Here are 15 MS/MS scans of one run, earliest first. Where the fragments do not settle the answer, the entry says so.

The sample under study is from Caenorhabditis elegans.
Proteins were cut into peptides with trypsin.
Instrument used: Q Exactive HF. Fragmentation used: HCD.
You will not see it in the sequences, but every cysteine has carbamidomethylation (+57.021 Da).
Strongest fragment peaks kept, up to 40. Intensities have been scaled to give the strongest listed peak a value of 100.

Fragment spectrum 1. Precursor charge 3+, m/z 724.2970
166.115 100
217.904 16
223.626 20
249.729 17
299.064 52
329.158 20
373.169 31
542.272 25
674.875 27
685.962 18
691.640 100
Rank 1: RGDVNNSQVQDDDS[+79.9663]DDRR (prob. 65%) or RGDVNNS[+79.9663]QVQDDDSDDRR (prob. 20%)
From protein: Protein CASC3 (casc-3, G5EDE4) | Organism: Caenorhabditis elegans
Peak identities, assuming the first: 166.115 y2++, 223.626 y3++, 329.158 b3, 542.272 b5, 373.169 y6-H3PO4++, 691.640 prec-H3PO4+++

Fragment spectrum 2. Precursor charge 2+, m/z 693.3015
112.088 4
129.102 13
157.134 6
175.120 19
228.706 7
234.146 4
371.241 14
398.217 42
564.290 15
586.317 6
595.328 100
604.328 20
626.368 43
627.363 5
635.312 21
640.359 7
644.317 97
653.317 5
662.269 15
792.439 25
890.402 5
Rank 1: RTAS[+79.9663]PS[+79.9663]PSAPVR (prob. 85%)
Chemical formula: C51H90N18O23P2 | Precursor error: -1.2 ppm | From protein: Hemiasterlin resistant protein 1 (har-1, Q09254) | Organism: Caenorhabditis elegans
Peak identities: 175.120 y1, 371.241 y3, 626.368 y6, 890.402 y8, 792.439 y8-H3PO4, 398.217 b4-H3PO4, 662.269 b6-H3PO4, 644.317 prec-H3PO4++, 112.088 immonium R-NH3

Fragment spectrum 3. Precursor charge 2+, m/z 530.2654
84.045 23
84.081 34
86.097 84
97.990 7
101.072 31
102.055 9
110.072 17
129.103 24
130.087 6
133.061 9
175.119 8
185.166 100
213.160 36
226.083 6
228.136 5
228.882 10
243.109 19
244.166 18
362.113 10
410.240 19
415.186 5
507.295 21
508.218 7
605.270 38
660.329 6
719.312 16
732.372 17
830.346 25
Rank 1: LVQNPPS[+79.9663]PK (prob. 99%)
Chemical formula: C44H75N12O16P | Precursor error: +0.1 ppm | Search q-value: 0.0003 | From protein: WW domain-containing protein (tcer-1, Q95PX7) | Organism: Caenorhabditis elegans
Peak identities: 244.166 y2, 508.218 y4, 605.270 y5, 719.312 y6, 213.160 b2, 129.103 y1-H2O, 130.087 y1-NH3, 410.240 y4-H3PO4, 507.295 y5-H3PO4, 830.346 y7-NH3, 415.186 y7-H2O++, 185.166 a2, 228.136 int VQ, 243.109 int QN, 362.113 int PPS[+79.9663], 84.045 immonium Q-NH3, 84.081 immonium K-NH3, 86.097 immonium L/I, 101.072 immonium Q

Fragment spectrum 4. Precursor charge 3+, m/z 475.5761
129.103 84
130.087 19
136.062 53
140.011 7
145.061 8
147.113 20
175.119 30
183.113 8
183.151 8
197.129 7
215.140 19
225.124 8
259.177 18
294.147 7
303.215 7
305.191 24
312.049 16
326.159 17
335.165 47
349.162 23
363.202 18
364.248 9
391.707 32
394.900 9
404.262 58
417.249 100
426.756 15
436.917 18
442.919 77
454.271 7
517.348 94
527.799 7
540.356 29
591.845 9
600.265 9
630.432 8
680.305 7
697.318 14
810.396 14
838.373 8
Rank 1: GSKEES[+79.9663]PILTKR (prob. 99%)
Chemical formula: C57H102N17O23P | Precursor error: -0.5 ppm | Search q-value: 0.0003 | From protein: CUB domain-containing protein (CELE_T28D6.5, I2HAF0) | Organism: Caenorhabditis elegans
Peak identities: 175.119 y1, 303.215 y2, 404.262 y3, 517.348 y4, 259.177 y4++, 630.432 y5, 364.248 y6++, 145.061 b2, 527.799 y9-H3PO4++, 591.845 y10-H3PO4++, 600.265 b6-H3PO4, 697.318 b7-H3PO4, 349.162 b7-H3PO4++, 810.396 b8-H3PO4, 442.919 prec-H3PO4+++

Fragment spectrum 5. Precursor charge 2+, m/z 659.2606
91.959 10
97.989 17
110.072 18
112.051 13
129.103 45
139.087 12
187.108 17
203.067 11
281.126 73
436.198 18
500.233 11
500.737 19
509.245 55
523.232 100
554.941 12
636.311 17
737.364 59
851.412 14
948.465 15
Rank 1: SDS[+79.9663]PNTISTCR (prob. 99%)
Chemical formula: C47H81N16O24PS | Precursor error: -0.1 ppm | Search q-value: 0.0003 | From protein: Fibronectin type-III domain-containing protein (C53A5.13, O62118) | Organism: Caenorhabditis elegans
Peak identities: 436.198 y3, 523.232 y4, 636.311 y5, 737.364 y6, 851.412 y7, 948.465 y8, 203.067 b2, 509.245 y9-H3PO4++

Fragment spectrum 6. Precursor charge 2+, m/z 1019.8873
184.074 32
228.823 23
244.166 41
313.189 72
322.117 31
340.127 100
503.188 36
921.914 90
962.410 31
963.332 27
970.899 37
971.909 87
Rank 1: SDHYTEDDQES[+79.9663]LKS[+79.9663]PK (prob. 85%)
Chemical formula: C78H121N21O39P2 | Precursor error: -0.3 ppm | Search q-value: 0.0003 | From protein: AO13 ankyrin (unc-44, Q17343) | Organism: Caenorhabditis elegans
Peak identities: 244.166 y2, 340.127 b3, 503.188 b4, 963.332 b8, 313.189 y3-H3PO4, 322.117 b3-H2O, 970.899 prec-H3PO4++

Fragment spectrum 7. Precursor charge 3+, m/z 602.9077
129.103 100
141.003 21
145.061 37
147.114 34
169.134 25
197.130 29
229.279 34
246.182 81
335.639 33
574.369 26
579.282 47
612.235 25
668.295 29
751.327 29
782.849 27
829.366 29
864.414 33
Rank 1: SGGSKIS[+79.9663]DDEGDSMDVK (prob. 45%) or SGGS[+79.9663]KISDDEGDSMDVK (prob. 40%)
From protein: Cnd1 domain-containing protein (evl-14, G5EC05) | Organism: Caenorhabditis elegans
Peak identities, assuming the first: 147.114 y1, 246.182 y2, 579.282 y5, 751.327 y7, 145.061 b2, 129.103 y1-H2O, 782.849 y15-H3PO4++, 829.366 b9-H3PO4

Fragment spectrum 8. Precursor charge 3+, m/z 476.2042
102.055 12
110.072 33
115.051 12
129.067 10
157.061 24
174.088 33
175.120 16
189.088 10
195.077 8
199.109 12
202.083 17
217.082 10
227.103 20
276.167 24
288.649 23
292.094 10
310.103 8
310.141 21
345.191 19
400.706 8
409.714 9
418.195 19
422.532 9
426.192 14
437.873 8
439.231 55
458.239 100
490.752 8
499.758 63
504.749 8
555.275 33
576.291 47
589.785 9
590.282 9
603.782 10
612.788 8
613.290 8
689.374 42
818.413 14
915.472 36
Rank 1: NSET[+79.9663]PELHYTR (prob. 98%)
Chemical formula: C57H88N17O24P | Precursor error: -1.3 ppm | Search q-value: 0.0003 | From protein: Calcineurin-interacting protein 2 (cnp-2, Q9U2D6) | Organism: Caenorhabditis elegans
Peak identities: 175.120 y1, 276.167 y2, 439.231 y3, 576.291 y4, 288.649 y4++, 689.374 y5, 345.191 y5++, 818.413 y6, 409.714 y6++, 915.472 y7, 458.239 y7++, 202.083 b2, 400.706 y6-H2O++, 499.758 y8-H3PO4++, 174.088 a2, 189.088 int SE-CO, 199.109 int PE-CO, 217.082 int SE, 227.103 int PE, 102.055 immonium E, 110.072 immonium H

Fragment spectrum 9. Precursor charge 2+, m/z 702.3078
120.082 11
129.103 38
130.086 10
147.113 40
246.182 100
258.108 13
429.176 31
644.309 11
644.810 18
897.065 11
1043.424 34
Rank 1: QES[+79.9663]FEDVKDVK (prob. 90%)
Chemical formula: C57H91N14O25P | Precursor error: -0.5 ppm | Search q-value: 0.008 | From protein: Transcription factor sma-9 (sma-9, Q7JM44) | Organism: Caenorhabditis elegans
Peak identities: 147.113 y1, 246.182 y2, 258.108 b2, 1043.424 b8, 129.103 y1-H2O, 130.086 y1-NH3, 120.082 immonium F

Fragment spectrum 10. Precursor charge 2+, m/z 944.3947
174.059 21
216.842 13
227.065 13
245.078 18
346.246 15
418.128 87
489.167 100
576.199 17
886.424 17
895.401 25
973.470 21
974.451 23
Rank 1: [+42.0106]-MEDASQLSNS[+79.9663]QNDKAK (prob. 50%) or [+42.0106]-MEDASQLS[+79.9663]NSQNDKAK (prob. 40%)
From protein: Striatin N-terminal domain-containing protein (cash-1, A0A486WY88) | Organism: Caenorhabditis elegans
Peak identities, assuming the first: 346.246 y3, 174.059 b1, 418.128 b3, 489.167 b4, 576.199 b5, 973.470 y9-H3PO4, 895.401 prec-H3PO4++, 227.065 int ED-H2O, 245.078 int ED

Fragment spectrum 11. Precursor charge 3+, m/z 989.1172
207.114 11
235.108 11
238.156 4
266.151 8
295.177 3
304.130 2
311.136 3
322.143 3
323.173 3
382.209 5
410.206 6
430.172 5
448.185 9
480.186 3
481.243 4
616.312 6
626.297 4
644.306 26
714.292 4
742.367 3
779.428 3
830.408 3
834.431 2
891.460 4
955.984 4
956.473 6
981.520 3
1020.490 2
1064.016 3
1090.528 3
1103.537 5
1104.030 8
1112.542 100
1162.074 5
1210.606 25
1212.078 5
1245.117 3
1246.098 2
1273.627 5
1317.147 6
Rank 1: YASGS[+79.9663]PVPSEENSNRVTETTTTTTVTR (prob. 99%)
Chemical formula: C118H194N35O52P | Precursor error: -1.8 ppm | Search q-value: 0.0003 | From protein: AO13 ankyrin (unc-44, Q17343) | Organism: Caenorhabditis elegans
Peak identities: 779.428 y7, 981.520 y9, 834.431 y15++, 891.460 y16++, 955.984 y17++, 1020.490 y18++, 1064.016 y19++, 1112.542 y20++, 1162.074 y21++, 1210.606 y22++, 235.108 b2, 322.143 b3, 1103.537 y20-H2O++, 1104.030 y20-NH3++, 1245.117 y23-H3PO4++, 1273.627 y24-H3PO4++, 1317.147 y25-H3PO4++, 304.130 b3-H2O, 448.185 b5-H3PO4, 644.306 b7-H3PO4, 207.114 a2, 956.473 prec-H3PO4+++

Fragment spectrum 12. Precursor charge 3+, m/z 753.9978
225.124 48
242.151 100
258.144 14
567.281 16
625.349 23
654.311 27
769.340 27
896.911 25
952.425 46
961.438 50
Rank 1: LQQEDRPSAEGS[+79.9663]IDSSGFEK (prob. 45%) or LQQEDRPS[+79.9663]AEGSIDSSGFEK (prob. 45%)
From protein: Reticulon-like protein (ret-1, G5EDI2) | Organism: Caenorhabditis elegans
Peak identities, assuming the first: 567.281 y5, 654.311 y6, 769.340 y7, 242.151 b2, 258.144 y2-H2O, 896.911 y17-H3PO4++, 225.124 b2-NH3

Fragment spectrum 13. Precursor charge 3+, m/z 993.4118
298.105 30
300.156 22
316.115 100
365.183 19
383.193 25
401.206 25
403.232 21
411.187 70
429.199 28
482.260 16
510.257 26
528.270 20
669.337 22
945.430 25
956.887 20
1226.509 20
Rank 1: EGEIVLAGSNPSAEEGAEDDGS[+79.9663]DEHVER (prob. 25%) or EGEIVLAGSNPS[+79.9663]AEEGAEDDGSDEHVER (prob. 20%) or EGEIVLAGS[+79.9663]NPSAEEGAEDDGSDEHVER (prob. 15%)
Peak identities, assuming the first: 403.232 y3, 669.337 y5, 316.115 b3, 429.199 b4, 528.270 b5, 298.105 b3-H2O, 411.187 b4-H2O, 510.257 b5-H2O, 401.206 a4, 300.156 int GEI

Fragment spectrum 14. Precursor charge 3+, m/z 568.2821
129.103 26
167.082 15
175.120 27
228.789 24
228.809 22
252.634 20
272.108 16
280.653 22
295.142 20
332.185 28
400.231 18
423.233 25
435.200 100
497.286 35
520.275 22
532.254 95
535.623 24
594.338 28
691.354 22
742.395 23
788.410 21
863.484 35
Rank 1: RYDPPISIS[+79.9663]PPPQR (prob. 95%)
Chemical formula: C73H116N21O24P | Precursor error: +0.3 ppm | From protein: SH3 domain-containing protein (eps-8, A0A4V6M3U0) | Organism: Caenorhabditis elegans
Peak identities: 175.120 y1, 400.231 y3, 497.286 y4, 594.338 y5, 435.200 b3, 532.254 b4, 742.395 b6, 332.185 y6-H3PO4++, 863.484 y8-H3PO4, 535.623 prec-H3PO4+++

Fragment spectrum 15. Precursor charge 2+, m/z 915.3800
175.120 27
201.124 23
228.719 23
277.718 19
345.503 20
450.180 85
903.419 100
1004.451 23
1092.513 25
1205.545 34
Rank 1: SIS[+79.9663]QENSTGPWICDR (prob. 85%)
Chemical formula: C72H113N22O30PS | Precursor error: +0.2 ppm | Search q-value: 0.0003 | From protein: RanBP2-type domain-containing protein (CELE_Y119C1A.1, Q9N582) | Organism: Caenorhabditis elegans
Peak identities: 175.120 y1, 450.180 y3, 903.419 y7, 1205.545 y10, 201.124 b2